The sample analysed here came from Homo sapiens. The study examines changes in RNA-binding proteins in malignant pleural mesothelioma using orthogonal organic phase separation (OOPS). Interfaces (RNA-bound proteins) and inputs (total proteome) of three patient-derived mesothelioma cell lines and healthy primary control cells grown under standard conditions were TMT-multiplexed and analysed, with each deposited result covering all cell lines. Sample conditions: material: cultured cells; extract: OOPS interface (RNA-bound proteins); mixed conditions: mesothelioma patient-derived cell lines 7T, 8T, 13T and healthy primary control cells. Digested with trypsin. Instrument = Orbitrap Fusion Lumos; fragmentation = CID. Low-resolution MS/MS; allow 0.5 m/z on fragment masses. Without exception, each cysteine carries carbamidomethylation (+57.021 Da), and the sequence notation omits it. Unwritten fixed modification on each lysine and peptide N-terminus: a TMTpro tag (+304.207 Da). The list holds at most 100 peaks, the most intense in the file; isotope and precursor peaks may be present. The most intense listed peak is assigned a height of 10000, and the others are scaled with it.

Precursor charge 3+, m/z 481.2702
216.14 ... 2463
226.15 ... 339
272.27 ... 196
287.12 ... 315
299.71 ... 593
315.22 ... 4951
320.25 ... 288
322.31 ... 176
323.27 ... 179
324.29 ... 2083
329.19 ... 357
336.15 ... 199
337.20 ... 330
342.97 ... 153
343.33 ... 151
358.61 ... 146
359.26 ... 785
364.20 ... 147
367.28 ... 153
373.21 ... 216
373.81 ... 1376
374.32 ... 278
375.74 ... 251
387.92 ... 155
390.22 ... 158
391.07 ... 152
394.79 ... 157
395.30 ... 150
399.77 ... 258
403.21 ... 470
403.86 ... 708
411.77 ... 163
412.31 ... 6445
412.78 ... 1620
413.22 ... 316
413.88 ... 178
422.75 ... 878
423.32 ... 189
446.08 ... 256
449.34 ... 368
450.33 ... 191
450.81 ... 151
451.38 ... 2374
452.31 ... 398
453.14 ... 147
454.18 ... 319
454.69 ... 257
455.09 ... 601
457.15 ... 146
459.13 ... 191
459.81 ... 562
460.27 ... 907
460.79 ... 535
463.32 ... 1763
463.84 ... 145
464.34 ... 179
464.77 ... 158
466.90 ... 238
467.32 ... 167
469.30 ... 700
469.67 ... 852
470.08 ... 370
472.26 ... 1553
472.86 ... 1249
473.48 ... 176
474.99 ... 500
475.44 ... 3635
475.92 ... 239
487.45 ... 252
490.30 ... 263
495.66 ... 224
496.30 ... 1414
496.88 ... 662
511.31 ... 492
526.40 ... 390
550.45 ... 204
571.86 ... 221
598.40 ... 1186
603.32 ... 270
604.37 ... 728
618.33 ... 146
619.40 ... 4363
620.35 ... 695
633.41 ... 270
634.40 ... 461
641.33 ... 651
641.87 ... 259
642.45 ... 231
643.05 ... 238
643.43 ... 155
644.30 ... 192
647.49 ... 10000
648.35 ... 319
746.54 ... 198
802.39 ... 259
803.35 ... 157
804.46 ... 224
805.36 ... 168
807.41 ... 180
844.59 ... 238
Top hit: GQEPQM[+15.9949]K
Certainty: 90%
Modified residues: oxidation on M6
Formula: C49[13C]14H106N12[15N]4O19S
Bond coverage: 4 of 6
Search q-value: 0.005
Protein's organism: Homo sapiens
Ions assigned: [(412.31, "y4(2+)"), (422.75, "b5(2+)"), (451.38, "y1"), (452.31, "y1 iso1"), (472.26, "b2-H2O"), (475.44, "parent-H2O(3+)"), (490.30, "b2"), (496.30, "b6(2+)"), (598.40, "y2"), (619.40, "b3"), (620.35, "b3 iso1"), (844.59, "b5")]